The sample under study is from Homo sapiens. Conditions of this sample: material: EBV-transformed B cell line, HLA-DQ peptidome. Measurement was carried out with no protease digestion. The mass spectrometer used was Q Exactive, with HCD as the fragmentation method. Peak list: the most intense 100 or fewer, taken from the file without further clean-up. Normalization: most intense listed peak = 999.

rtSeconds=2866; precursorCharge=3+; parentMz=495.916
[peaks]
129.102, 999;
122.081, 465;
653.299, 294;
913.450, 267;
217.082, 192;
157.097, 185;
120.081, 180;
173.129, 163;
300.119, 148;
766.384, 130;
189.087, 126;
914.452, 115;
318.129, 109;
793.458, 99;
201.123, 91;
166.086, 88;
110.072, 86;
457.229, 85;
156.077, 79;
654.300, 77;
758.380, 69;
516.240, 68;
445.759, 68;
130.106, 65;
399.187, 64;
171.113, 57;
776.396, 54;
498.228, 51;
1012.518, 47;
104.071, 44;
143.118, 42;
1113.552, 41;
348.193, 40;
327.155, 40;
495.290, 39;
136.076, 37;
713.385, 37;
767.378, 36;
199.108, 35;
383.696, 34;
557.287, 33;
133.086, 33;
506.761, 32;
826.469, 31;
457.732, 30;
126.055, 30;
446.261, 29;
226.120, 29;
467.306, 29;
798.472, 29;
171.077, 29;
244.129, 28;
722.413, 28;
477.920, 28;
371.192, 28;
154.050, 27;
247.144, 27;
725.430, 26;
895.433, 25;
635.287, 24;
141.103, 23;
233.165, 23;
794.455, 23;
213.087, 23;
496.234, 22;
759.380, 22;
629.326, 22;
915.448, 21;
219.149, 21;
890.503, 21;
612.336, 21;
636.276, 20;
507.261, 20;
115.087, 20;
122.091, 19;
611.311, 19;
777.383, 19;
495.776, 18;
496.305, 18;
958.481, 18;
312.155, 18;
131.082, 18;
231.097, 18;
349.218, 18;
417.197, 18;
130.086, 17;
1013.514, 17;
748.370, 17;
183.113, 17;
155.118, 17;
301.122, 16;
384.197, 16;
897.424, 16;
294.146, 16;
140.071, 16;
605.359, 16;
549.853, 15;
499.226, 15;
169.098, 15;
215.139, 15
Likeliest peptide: GVSETVFLPREDH (99%)
Mods: none
Calculated mass: 1484.7260 Da
Bond coverage: 8 of 12
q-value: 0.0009
Protein: HLA class II histocompatibility antigen, DR alpha chain (HLA-DRA, P01903)
Residues: 156-168
Identified fragments: 110.072 imm. H, 120.081 imm. F, 129.102 a2, 130.106 a2 M+1, 156.077 y1, 157.097 b2, 173.129 internal TV-CO, 183.113 internal TV-H2O, 189.087 internal SE-CO, 201.123 internal TV, 213.087 internal ET-H2O, 217.082 internal SE, 219.149 internal VF-CO, 226.120 b3-H2O, 231.097 internal ET, 244.129 b3, 247.144 internal VF, 300.119 internal SET-H2O, 301.122 internal SET-H2O M+1, 318.129 internal SET, 327.155 y5^2+, 348.193 internal TVF, 383.696 y6^2+, 384.197 y6^2+ M+1, 417.197 internal VSET, 457.229 y7^2+, 457.732 y7^2+ M+1, 498.228 internal PRED, 506.761 y8^2+, 507.261 y8^2+ M+1, 557.287 y9^2+, 635.287 y5-H2O, 636.276 y5-NH3, 653.299 y5, 654.300 y5 M+1, 748.370 y6-H2O, 766.384 y6, 895.433 y7-H2O, 913.450 y7, 914.452 y7 M+1, 915.448 y7 M+2, 1012.518 y8, 1013.514 y8 M+1